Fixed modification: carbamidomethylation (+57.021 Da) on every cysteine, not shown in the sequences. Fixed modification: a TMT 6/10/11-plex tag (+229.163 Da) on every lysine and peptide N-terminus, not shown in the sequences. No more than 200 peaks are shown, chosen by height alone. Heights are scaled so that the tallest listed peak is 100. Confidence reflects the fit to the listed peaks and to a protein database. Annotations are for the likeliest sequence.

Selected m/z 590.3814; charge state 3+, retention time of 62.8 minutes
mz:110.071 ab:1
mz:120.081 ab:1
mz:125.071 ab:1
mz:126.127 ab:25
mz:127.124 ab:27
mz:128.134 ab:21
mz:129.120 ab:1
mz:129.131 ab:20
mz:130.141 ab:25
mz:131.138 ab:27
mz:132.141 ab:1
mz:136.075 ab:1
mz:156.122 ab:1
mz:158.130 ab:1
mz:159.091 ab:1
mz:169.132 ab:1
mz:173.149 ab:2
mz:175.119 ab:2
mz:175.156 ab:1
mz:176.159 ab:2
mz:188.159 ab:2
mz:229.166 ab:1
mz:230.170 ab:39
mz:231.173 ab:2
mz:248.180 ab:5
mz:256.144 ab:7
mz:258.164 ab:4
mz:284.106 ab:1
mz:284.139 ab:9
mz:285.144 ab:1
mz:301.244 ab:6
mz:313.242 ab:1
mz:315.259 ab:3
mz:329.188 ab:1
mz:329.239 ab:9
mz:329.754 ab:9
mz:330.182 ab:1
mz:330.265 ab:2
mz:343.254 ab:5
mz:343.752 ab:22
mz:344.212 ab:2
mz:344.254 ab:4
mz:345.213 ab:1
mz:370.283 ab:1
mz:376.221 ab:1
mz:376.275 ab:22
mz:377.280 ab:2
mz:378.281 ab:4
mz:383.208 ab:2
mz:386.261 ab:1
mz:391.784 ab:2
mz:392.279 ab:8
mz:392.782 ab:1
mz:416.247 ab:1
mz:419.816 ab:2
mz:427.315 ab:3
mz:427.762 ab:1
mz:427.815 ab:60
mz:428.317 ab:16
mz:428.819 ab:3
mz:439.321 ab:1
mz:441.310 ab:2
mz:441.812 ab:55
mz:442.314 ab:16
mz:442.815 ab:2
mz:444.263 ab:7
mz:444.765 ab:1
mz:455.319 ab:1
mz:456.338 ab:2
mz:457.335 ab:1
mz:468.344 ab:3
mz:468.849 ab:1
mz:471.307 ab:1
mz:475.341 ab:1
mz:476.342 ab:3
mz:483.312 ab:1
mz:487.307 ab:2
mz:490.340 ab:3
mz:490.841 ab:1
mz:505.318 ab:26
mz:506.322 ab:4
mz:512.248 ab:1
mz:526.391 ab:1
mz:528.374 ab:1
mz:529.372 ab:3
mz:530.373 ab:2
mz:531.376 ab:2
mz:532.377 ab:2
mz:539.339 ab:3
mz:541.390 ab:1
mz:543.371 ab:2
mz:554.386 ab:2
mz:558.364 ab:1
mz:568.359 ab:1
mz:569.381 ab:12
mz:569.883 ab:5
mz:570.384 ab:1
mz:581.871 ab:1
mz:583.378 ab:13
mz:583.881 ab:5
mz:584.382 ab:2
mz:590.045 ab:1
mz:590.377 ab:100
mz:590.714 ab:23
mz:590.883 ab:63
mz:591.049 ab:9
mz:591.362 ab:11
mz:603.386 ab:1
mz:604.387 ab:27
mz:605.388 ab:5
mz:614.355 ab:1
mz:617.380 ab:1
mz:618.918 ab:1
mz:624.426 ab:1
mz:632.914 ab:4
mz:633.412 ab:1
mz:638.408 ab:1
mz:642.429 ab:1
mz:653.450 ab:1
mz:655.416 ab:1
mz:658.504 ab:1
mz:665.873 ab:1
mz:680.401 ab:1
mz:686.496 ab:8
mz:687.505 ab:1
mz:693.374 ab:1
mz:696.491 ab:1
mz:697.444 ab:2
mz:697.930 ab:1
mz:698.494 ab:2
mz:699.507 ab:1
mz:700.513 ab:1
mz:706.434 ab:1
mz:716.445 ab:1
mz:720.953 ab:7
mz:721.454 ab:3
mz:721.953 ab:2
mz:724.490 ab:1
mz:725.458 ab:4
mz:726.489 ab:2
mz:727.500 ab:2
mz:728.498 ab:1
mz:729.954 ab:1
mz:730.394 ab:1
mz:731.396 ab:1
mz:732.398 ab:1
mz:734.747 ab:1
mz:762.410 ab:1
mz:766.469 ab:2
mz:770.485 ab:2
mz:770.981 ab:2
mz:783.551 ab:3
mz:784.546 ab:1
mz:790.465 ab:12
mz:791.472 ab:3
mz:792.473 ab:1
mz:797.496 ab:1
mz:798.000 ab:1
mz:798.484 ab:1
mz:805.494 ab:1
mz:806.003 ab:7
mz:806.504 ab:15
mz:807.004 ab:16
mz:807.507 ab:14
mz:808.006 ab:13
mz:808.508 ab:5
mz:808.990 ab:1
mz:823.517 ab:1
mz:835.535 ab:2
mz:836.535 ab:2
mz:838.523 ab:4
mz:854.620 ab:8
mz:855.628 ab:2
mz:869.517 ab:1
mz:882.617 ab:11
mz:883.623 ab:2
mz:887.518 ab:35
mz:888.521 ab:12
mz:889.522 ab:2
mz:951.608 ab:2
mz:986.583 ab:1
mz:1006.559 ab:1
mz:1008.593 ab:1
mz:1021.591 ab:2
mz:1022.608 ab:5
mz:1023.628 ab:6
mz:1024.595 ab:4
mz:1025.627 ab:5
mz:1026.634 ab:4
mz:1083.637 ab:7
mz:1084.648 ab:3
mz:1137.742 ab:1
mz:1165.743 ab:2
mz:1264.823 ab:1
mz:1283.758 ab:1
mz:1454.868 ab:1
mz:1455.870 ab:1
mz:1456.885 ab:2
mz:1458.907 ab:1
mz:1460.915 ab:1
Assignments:
y1 +K: 376.275
y2 +E: 505.318
y3 +V: 604.387
y4 +W: 790.465
y5 +P: 887.518
y5(2+): 444.263
y6 +V: 986.583
y7 +P: 1083.637
y8(2+) +K: 720.953
b1 +V: 329.239
b2 +K: 686.496
b2(2+): 343.752
b3 +P: 783.551
b3(2+): 392.279
b4 +V: 882.617
b4(2+): 441.812
b5(2+) +P: 490.340
b6 +W: 1165.743
b6(2+): 583.378
b7 +V: 1264.823
b7(2+): 632.914
y2-H2O: 487.307
a1: 301.244
a2: 658.504
a4: 854.620
precursor(3+): 590.377
internal PW-CO: 256.144
internal PW: 284.139
internal VPW: 383.208
internal KP: 455.319
internal PWVE: 512.248
internal KPV: 554.386
imm W: 159.091
whole tag: 230.170
reporter ion: 126.127
reporter ion: 127.124
reporter ion: 128.134
reporter ion: 129.131
reporter ion: 130.141
reporter ion: 131.138
reporter ion M+1: 132.141
whole tag M+1: 231.173
internal PW M+1: 285.144
b2(2+) M+1: 344.254
y1 M+1: 377.280
b3(2+) M+1: 392.782
b4(2+) M+1: 442.314
b4(2+) M+2: 442.815
y5(2+) M+1: 444.765
b5(2+) M+1: 490.841
y2 M+1: 506.322
b6(2+) M+1: 583.881
b6(2+) M+2: 584.382
precursor(3+) M+1: 590.714
precursor(3+) M+2: 591.049
y3 M+1: 605.388
b7(2+) M+1: 633.412
b2 M+1: 687.505
y8(2+) M+1: 721.454
y8(2+) M+2: 721.953
y4 M+1: 791.472
y4 M+2: 792.473
a4 M+1: 855.628
b4 M+1: 883.623
y5 M+1: 888.521
y5 M+2: 889.522
y7 M+1: 1084.648
Candidate: VKPVPWVEK
Reliability: confident
PTMs: only the fixed ones; Chemical formula: C77[13C]12H144N15[15N]3O18; Calculated monoisotopic mass: 1768.1220 Da; Bond coverage: 8 of 8; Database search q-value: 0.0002; From protein: Replication factor C subunit 4 (Rfc4, Q99J62); Position in protein: 35-43; Residues the ladder does not order: none

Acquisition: Organisms in this study: Homo sapiens and Mus musculus. Sample conditions: method: TMT isobaric labelling, high pH reversed-phase fractionation, nanoLC-MS/MS DDA; fraction: fraction 7. Digestion protease: trypsin. For these spectra the fragmentation method was HCD.